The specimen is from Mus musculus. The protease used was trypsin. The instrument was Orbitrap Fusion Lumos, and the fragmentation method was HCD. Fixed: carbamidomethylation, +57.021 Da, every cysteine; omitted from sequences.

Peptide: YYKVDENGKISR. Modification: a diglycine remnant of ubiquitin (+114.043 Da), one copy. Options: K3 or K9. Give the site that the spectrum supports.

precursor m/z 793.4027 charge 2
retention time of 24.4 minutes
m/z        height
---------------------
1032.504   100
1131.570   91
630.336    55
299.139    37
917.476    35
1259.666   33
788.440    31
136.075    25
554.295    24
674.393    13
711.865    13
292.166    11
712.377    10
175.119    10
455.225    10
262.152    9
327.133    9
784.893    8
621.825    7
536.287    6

So it is K9: YYKVDENGK(+114.04)ISR. Ion evidence (y(7) at 917.476, y(8) at 1032.504 and y(9) at 1131.570) fits K9, not K3.

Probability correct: 0.99
Annotated peaks:
175.119  y(1)
262.152  y(2)
674.393  y(5)
788.440  y(6)
917.476  y(7)
1032.504  y(8)
1131.570  y(9)
1259.666  y(10)
630.336  y(10) 2+
711.865  y(11) 2+
327.133  b(2)
455.225  b(3)
554.295  b(4)
621.825  y(10)-NH3 2+
536.287  b(4)-H2O
299.139  a(2)
784.893  p-NH3 2+
292.166  int. YK
136.075  immonium Y